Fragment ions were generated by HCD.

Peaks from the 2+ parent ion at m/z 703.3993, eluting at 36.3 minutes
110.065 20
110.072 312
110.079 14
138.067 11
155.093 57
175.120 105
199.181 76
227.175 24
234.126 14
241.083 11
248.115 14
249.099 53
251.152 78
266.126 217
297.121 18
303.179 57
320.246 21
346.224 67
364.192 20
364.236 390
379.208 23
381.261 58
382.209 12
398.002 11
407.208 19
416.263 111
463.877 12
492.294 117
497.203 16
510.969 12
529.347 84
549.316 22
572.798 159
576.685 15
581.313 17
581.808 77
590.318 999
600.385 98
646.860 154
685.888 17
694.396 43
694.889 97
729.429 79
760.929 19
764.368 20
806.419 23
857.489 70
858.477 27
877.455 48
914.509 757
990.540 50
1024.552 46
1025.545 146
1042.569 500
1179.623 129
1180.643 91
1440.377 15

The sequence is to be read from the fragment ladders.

The precursor appears at m/z 703.3993 with charge 2+; its neutral mass is 1404.784 Da.

y series, reading in from the C-terminus, initial value water plus a proton (19.018):
y1 175.120: +156.102 = R
y2 303.179: +128.059 = Q
y3 416.263: +113.084 = L/I
y4 529.347: +113.084 = L/I
y5 600.385: +71.038 = A
y6 729.429: +129.044 = E
y7 857.489: +128.060 = Q
y8 914.509: +57.020 = G
y9 1042.569: +128.060 = Q
y10 1179.623: +137.054 = H
From the last y ion up to MH+: 226.17 = a gap consistent with L/I + L/I

The b series goes from the N-terminus, and its starting value is a proton (1.007):
b2 227.175: +226.168 = a gap consistent with L/I + L/I
b3 364.236: +137.061 = H
b4 492.294: +128.058 = Q
b5 549.316: +57.022 = G
b7 806.419: +257.103 = a mass that would fit A + W, or C(+57.02) + P, or E + Q
b8 877.455: +71.036 = A
b9 990.540: +113.085 = L/I
(MH+ - H2O) less the final b ion: 397.24 = an open gap

These steps get as far as (226.168 Da)HQGQEALLQR, leaving the gaps open. Leu and Ile weigh the same, so both are written L.

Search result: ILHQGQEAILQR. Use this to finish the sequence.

IL accounts for the 226.168 gap (calc. 226.168).
The whole peptide comes to 1404.784 Da, against 1404.784 measured.

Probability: 99%
Annotated peaks:
ion	m/z
immonium H	110.07
y1+	175.12
a2+	199.18
b2+	227.18
int(LH)	251.15
int(HQ)	266.13
y2+	303.18
b3-H2O+	346.22
b3+	364.24
int(LHQ)	379.21
y3+	416.26
b4+	492.29
y4+	529.35
b5+	549.32
y10-H2O++	581.31
y10-NH3++	581.81
y10++	590.32
y5+	600.39
y11++	646.86
p-H2O++	694.40
p-NH3++	694.89
y6+	729.43
b7+	806.42
y7+	857.49
b8+	877.46
y8+	914.51
b9+	990.54
y9-H2O+	1024.55
y9-NH3+	1025.55
y9+	1042.57
y10+	1179.62